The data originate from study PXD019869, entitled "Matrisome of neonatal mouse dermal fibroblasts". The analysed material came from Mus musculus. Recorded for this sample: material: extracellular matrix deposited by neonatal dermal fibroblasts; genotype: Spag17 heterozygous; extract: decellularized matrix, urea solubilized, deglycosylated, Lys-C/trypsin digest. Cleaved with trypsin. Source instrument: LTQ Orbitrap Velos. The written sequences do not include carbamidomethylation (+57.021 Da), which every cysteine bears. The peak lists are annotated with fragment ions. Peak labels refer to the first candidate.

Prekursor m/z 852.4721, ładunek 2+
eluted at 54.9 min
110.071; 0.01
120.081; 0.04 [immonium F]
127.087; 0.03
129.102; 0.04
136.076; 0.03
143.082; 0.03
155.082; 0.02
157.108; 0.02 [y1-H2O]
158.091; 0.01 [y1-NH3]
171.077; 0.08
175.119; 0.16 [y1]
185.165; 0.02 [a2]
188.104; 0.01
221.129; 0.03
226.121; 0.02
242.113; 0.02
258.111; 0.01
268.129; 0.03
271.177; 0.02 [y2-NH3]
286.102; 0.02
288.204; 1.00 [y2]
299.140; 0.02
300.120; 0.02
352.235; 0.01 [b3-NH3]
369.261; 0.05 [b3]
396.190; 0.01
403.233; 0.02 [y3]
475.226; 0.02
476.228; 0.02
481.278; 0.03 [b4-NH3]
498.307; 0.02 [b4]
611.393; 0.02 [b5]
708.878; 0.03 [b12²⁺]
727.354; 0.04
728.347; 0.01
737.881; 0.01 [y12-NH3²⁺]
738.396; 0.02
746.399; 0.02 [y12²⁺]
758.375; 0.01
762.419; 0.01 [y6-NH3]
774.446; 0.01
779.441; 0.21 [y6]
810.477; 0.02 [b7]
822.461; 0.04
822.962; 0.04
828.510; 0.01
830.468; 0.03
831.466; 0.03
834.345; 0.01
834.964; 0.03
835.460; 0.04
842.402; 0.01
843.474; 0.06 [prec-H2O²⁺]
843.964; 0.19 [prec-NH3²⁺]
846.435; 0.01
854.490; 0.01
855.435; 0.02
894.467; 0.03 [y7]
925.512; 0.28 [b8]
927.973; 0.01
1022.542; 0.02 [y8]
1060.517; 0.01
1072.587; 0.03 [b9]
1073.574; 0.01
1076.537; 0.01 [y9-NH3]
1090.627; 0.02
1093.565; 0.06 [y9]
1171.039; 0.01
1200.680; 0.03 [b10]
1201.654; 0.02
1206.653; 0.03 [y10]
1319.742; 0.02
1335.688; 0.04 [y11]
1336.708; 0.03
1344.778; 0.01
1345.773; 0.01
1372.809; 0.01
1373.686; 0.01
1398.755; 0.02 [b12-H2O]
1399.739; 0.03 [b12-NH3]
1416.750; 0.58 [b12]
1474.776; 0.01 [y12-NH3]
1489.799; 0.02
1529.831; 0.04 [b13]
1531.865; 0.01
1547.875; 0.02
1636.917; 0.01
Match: LVREIAQDFKTDLR
Estimated probability: 99%
Lower-ranked matches: none in contention
Chemical formula: C75H126N22O23; Monoisotopic mass: 1702.9366 Da; Error: -4.1 ppm; Share of listed intensity explained: 75%; Bond coverage: 12 of 13; Precursor neutral mass: 1702.930 Da; Stretches of unproven order: L1-V2